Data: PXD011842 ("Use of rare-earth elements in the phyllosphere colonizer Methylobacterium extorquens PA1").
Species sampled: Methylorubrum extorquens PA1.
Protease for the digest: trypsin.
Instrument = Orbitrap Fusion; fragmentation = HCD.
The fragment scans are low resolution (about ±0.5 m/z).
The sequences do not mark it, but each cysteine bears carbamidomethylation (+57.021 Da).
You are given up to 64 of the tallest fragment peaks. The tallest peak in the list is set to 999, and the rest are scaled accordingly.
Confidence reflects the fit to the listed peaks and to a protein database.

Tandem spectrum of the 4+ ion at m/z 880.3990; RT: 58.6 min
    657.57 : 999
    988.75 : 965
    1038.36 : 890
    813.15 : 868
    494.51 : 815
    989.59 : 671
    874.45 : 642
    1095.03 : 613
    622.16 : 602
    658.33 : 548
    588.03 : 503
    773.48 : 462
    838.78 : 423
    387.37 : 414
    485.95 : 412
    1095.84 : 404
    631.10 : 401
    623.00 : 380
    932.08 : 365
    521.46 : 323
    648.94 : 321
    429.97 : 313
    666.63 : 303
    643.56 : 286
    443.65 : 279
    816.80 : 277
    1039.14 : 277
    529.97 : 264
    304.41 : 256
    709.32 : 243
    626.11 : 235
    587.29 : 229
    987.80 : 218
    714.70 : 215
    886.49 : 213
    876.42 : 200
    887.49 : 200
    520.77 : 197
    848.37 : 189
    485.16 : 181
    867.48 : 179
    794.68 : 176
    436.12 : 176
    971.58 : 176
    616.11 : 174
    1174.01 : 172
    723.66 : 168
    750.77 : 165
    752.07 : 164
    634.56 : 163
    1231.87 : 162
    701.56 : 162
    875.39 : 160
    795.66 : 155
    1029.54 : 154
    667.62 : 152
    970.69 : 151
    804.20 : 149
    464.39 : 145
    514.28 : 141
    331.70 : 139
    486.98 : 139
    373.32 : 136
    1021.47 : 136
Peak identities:
y2+ +ER	304.41
y18++	988.75
y19++ +V	1038.36
y22++ +SAL	1174.01
b6+	773.48
b6++	387.37
b7+ +I	886.49
b7++	443.65
b8++ +T	494.51
b9++ +A	529.97
b10++ +D	587.29
b11++ +S	631.10
b12++ +A	666.63
Peptide call: M(+15.99)DREPQITADSALVNDASSTGFSQGYEGRDER (90%)
Mods: oxidation on M1; Molecular formula: C143H224N44O58S; Mass error: +0.5 ppm; Explained intensity: 28%; Measured neutral mass: 3517.567 Da; Residues the ladder does not order: M1-Q6, N15-D30, E31-R32